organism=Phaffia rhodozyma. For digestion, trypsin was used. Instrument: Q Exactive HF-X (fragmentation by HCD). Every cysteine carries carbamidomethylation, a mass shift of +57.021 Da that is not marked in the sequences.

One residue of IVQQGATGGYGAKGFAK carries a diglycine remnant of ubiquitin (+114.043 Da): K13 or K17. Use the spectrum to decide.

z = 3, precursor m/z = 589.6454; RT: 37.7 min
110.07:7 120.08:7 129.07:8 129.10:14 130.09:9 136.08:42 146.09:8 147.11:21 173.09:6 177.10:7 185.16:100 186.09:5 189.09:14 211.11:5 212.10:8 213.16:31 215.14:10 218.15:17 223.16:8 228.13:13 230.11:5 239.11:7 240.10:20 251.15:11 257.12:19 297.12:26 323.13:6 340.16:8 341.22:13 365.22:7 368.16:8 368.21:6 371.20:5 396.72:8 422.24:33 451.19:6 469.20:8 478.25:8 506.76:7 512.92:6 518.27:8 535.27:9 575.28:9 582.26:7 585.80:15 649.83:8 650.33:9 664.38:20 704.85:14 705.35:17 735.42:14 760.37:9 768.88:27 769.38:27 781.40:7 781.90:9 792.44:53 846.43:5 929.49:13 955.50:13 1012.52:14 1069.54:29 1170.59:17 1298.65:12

The site is K13, that is, IVQQGATGGYGAK[+114.0429]GFAK. Ion evidence (y1 at 147.11, y2 at 218.15 and y4 at 422.24) fits K13, not K17.

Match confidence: very strong, 99%
Fragment assignments: 120.08 imm. F, 129.07 GA internal, 129.10 y1-H2O, 130.09 y1-NH3, 136.08 imm. Y, 147.11 y1, 173.09 AT internal, 185.16 a2, 186.09 QG internal, 212.10 GAT-H2O internal, 213.16 b2, 218.15 y2, 228.13 VQ internal, 230.11 GAT internal, 257.12 QQ internal, 341.22 b3, 365.22 y3, 368.21 y6²⁺, 371.20 GAK[+114.0429] internal, 396.72 y7²⁺, 422.24 y4, 478.25 y8²⁺, 506.76 y9²⁺, 518.27 AK[+114.0429]GF internal, 535.27 y10²⁺, 585.80 y11²⁺, 649.83 y13²⁺, 650.33 y13²⁺ M+1, 664.38 y5, 704.85 y14-H2O²⁺, 705.35 y14-H2O²⁺ M+1, 735.42 y6, 768.88 y15-H2O²⁺, 769.38 y15-NH3²⁺, 792.44 y7, 955.50 y8, 1012.52 y9, 1069.54 y10, 1170.59 y11, 1298.65 y13